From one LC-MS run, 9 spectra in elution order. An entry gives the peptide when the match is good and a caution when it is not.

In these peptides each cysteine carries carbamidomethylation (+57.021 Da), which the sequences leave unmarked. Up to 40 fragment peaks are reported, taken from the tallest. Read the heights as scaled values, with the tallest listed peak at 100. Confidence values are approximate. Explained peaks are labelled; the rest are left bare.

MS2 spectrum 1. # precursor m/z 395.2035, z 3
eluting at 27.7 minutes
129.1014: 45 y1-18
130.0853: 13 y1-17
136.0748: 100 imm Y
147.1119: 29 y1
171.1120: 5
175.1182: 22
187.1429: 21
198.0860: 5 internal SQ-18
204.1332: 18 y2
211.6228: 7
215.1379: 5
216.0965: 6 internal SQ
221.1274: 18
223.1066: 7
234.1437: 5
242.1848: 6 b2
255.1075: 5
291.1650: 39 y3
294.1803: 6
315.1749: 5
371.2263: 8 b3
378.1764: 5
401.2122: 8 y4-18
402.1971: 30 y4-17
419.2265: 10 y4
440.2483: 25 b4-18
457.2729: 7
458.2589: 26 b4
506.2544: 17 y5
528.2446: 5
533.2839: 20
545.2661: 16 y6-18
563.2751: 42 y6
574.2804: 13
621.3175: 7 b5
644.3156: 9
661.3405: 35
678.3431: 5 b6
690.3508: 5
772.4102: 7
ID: KLESYGSQSGK, 0.75; KIESYGSQSGK, 0.20
Neutral mass: 1182.589 Da

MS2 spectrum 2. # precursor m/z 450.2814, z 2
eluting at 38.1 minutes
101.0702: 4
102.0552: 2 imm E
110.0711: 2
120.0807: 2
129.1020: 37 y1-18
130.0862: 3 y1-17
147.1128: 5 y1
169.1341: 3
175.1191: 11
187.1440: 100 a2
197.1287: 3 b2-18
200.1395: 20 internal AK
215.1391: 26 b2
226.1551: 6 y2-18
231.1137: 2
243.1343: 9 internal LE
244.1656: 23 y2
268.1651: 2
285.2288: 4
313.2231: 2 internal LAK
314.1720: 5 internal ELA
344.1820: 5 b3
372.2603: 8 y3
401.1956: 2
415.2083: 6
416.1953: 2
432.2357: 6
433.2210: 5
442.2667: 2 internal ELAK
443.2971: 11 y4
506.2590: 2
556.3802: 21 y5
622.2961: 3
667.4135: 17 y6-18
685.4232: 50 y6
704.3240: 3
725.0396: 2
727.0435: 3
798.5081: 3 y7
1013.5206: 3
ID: TLELAKPK, 0.99
Calculated mass: 898.5488 Da | Backbone bonds with an ion: 7 of 7 | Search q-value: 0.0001 | Neutral mass: 898.548 Da

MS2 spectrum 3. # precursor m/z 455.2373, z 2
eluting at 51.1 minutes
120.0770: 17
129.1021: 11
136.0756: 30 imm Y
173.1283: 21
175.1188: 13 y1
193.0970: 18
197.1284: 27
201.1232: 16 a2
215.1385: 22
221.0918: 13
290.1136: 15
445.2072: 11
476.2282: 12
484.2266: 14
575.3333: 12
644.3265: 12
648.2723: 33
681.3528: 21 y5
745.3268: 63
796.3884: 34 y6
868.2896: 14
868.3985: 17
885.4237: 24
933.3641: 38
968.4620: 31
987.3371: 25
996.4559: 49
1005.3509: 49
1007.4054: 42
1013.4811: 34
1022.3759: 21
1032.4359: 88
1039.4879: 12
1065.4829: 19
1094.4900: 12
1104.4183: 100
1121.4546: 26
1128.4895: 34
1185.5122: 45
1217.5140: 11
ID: LDEYLTR, 0.90
Calculated mass: 908.4603 Da | Backbone bonds with an ion: 3 of 6 | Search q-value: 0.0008 | Protein: Uncharacterized protein (g.45372, A0A1B6F0K8) | Neutral mass: 908.460 Da

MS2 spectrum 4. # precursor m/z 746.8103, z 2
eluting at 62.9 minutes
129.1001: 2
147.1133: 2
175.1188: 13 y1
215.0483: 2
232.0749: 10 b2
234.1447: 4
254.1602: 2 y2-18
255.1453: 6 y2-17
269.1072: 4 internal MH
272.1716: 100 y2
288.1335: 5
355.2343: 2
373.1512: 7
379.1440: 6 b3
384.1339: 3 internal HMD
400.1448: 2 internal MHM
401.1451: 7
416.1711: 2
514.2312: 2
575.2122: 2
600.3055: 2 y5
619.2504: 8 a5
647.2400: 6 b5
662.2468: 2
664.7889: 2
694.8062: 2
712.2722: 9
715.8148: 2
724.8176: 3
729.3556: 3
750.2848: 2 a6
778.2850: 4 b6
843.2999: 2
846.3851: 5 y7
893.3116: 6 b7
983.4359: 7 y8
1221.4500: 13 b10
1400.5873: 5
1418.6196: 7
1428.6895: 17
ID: ACFMHMDVNDPR, 0.99
Calculated mass: 1491.6057 Da | Backbone bonds with an ion: 8 of 11 | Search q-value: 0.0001 | Neutral mass: 1491.606 Da

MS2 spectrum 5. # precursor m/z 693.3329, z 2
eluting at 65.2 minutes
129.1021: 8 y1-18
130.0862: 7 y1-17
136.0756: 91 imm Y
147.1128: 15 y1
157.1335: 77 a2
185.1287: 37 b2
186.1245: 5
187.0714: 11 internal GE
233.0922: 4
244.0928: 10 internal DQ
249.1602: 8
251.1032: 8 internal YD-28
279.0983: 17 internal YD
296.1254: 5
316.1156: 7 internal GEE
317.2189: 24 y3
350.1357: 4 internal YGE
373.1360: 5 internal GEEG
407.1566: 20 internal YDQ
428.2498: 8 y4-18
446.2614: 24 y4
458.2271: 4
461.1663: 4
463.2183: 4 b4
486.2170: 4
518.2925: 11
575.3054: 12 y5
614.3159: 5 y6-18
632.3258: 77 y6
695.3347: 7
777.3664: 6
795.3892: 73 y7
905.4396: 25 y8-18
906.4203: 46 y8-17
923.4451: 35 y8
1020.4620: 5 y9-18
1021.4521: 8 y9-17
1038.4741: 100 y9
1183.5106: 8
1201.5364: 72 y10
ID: ALYDQYGEEGLK, 0.99
Calculated mass: 1384.6511 Da | Backbone bonds with an ion: 9 of 11 | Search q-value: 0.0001 | Protein: J domain-containing protein (g.23900, A0A1B6F5N3) | Neutral mass: 1384.651 Da

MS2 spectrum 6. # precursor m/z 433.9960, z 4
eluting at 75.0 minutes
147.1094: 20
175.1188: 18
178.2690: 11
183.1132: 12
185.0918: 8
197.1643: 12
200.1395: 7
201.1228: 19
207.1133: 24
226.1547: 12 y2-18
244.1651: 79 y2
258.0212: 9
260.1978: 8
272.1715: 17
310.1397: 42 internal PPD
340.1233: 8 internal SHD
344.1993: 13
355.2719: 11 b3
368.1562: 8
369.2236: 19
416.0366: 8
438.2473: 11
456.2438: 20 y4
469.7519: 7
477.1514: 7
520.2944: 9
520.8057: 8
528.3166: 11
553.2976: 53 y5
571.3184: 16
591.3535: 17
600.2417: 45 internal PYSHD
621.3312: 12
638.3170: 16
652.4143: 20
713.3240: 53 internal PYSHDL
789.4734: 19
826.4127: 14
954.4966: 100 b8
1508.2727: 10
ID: KILPYSHDLIPPDPK, 0.90
Calculated mass: 1731.9560 Da | Backbone bonds with an ion: 5 of 14 | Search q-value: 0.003 | Protein: Radial spoke head 1 homolog (g.18196, A0A1B6FDP7) | Neutral mass: 1731.955 Da

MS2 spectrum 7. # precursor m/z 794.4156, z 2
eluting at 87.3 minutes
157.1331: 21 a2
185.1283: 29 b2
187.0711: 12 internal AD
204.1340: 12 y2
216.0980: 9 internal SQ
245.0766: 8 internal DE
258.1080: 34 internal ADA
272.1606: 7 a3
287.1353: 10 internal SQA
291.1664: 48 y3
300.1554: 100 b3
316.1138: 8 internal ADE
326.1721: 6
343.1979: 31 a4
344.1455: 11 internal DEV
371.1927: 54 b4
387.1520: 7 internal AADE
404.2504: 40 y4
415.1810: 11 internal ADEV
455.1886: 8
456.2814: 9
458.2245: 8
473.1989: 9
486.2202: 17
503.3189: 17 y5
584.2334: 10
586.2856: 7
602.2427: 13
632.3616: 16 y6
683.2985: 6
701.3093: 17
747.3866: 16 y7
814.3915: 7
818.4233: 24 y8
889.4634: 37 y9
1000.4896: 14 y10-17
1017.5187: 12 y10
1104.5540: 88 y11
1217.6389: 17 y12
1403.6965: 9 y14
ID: IADAISQAADEVISGK, 0.99
Calculated mass: 1586.8152 Da | Backbone bonds with an ion: 13 of 15 | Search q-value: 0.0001 | Neutral mass: 1586.817 Da

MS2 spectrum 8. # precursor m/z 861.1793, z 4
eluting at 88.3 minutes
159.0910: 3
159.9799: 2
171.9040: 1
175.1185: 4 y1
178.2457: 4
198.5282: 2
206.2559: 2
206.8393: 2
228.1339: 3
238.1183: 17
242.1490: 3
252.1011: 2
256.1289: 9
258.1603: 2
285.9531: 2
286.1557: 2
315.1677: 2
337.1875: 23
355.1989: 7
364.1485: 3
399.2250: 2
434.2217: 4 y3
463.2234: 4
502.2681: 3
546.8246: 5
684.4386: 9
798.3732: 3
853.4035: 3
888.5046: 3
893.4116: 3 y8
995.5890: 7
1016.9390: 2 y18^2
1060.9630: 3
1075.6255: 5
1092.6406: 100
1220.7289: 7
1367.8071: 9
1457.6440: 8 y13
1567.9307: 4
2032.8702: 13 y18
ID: KIVKPDVAMIQVSPPDEHGFCSLGTSVDCVR, 0.60; something unlisted, 0.40
Neutral mass: 3440.688 Da

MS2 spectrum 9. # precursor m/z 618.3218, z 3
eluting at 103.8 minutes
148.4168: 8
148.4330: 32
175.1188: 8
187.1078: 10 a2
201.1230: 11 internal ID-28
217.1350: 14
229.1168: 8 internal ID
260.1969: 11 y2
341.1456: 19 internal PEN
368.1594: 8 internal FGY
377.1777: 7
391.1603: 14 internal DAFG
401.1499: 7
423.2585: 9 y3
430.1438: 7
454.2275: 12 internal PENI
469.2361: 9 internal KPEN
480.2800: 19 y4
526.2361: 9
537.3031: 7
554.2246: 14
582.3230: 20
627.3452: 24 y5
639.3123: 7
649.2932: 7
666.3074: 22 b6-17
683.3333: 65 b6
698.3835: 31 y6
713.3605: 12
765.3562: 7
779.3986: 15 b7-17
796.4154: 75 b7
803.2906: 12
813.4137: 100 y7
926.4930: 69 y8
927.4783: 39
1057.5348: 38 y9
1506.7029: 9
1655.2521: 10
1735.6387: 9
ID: DVKPENIMIDAFGYIK, 0.99
Calculated mass: 1851.9441 Da | Backbone bonds with an ion: 9 of 15 | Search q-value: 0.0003 | Protein: cAMP-dependent protein kinase (g.17449, A0A1B6FWJ8) | Neutral mass: 1851.944 Da

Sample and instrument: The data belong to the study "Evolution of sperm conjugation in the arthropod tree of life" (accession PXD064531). Sample conditions: organism: Cuerna striata; material: spermatostyles (pooled from several males); extract: SDS-PAGE gel slice, in-gel tryptic digest; fraction: gel slice 3. Protease: trypsin. The measurements were made on Orbitrap Fusion Lumos.